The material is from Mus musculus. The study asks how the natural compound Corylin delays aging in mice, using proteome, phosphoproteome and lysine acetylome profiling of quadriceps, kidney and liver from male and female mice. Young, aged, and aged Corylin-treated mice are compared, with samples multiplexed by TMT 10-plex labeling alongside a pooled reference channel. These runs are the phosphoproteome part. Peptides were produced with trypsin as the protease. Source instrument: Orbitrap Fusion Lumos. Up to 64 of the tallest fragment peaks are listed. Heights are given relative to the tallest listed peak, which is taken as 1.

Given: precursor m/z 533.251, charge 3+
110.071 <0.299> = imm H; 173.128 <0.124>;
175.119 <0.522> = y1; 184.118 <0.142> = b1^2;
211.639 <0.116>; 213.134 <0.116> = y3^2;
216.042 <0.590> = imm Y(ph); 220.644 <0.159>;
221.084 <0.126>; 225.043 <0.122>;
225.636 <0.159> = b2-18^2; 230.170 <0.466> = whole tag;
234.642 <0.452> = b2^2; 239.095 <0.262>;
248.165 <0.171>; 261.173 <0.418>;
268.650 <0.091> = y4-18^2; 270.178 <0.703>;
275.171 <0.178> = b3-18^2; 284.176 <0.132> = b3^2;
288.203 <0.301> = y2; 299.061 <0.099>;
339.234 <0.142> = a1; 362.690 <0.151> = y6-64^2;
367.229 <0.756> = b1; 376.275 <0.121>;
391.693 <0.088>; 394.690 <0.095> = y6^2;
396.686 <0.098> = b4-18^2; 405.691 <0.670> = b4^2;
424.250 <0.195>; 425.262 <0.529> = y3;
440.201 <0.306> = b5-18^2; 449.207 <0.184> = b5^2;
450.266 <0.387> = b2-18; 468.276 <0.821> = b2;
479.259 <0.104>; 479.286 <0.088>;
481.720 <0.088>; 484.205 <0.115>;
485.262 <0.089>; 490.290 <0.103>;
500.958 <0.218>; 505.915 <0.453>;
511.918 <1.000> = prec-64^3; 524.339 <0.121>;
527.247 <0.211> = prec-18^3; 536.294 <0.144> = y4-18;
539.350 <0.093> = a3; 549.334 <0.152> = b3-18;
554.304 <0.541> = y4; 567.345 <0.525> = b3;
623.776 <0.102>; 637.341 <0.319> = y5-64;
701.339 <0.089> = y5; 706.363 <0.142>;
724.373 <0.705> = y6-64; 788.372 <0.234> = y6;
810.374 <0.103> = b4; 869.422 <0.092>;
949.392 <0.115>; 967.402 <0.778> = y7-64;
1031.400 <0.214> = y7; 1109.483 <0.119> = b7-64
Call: [TMT6plex]-HTVY[Phospho]SM[Oxidation]EHIR, probability 99%
Modified residues: a TMT 6/10/11-plex tag on the N-terminus, phosphorylation on Y4 and oxidation on M6; Formula: C63[13C]4H106N18[15N]O22PS; Calculated mass: 1596.7323 Da; Explained intensity: 74%; Cleavages seen: 9 of 9; Source protein: Alpha-actinin-3 (Actn3, O88990); Position in protein: 718-727; Species: Mus musculus; Measured neutral mass: 1596.731 Da; Order not fixed by the main ion series: none